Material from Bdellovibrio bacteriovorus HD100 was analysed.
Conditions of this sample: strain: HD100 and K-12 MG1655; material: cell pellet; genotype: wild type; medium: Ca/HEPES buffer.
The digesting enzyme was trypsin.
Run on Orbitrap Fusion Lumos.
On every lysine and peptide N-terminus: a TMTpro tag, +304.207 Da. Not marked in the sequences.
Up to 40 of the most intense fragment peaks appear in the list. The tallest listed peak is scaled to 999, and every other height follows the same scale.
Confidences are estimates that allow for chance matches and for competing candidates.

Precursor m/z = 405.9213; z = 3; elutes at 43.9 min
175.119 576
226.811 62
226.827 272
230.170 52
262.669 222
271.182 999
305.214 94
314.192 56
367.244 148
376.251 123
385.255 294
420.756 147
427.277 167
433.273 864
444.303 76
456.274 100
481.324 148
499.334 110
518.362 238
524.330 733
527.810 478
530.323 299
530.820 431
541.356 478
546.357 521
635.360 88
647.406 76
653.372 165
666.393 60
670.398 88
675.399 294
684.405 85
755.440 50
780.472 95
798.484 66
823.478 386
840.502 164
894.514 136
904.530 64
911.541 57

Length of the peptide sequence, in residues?
The peptide is 8 residues long.

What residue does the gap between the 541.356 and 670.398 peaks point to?
Observed difference: 129.042. Matching residue: glutamate (E). Residue mass: 129.043.

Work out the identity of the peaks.
175.12 y1; 262.67 y4-NH3++; 271.18 y4++; 305.21 whole tag; 314.19 y2-NH3; 367.24 int PLR; 376.25 b1; 420.76 y7++; 427.28 y3-NH3; 433.27 b2; 444.30 y3; 518.36 a3; 524.33 y4-NH3; 541.36 y4; 546.36 b3; 647.41 a4; 653.37 y5-NH3; 670.40 y5; 675.40 b4; 823.48 y7-NH3; 840.50 y7

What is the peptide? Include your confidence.
AGLEPLRR
Confidence in the match: 0.99

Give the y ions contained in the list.
y1, y3, y4, y5 and y7.

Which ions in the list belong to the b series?
b1, b2, b3 and b4.